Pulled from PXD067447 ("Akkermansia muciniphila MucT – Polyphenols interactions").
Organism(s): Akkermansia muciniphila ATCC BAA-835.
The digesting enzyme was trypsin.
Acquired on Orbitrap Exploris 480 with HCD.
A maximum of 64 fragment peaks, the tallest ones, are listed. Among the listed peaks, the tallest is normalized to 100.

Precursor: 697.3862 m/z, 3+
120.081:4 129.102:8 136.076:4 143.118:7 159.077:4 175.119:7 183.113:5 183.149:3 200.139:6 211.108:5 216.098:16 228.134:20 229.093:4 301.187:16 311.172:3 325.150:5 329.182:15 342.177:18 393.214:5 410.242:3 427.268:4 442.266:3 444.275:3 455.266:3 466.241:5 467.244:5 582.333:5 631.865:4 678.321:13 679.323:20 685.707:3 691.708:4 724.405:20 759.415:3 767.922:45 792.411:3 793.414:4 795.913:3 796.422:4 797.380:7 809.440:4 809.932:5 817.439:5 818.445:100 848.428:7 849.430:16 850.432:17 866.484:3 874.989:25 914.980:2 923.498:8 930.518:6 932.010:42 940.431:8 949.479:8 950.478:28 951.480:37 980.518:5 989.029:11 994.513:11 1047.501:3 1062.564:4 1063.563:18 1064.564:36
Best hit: LNNLTSGQVFESVLRKER, secure
Chemical formula: C90H152N28O29
Cleavages seen: 10 of 17
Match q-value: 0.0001
Taxon: Akkermansia muciniphila
Observed mass: 2089.137 Da
Order taken from the database: G7-Q8, F10-E11, S12-E17
Fragment ions: immonium F = 120.081, y(1) = 175.119, a(2) = 200.139, b(2)-NH3 = 211.108, b(2) = 228.134, internal-NN = 229.093, internal-NLT-H2O = 311.172, b(3)-NH3 = 325.150, internal-NLT = 329.182, b(3) = 342.177, a(4) = 427.268, y(7)++ = 444.275, b(4) = 455.266, y(9)++ = 582.333, y(10)++ = 631.865, precursor-NH3+++ = 691.708, y(12)++ = 724.405, y(13)++ = 767.922, y(14)-H2O++ = 809.440, y(14)-NH3++ = 809.932, y(14)++ = 818.445, y(15)++ = 874.989, y(16)-NH3++ = 923.498, y(16)++ = 932.010, y(17)-NH3++ = 980.518, y(17)++ = 989.029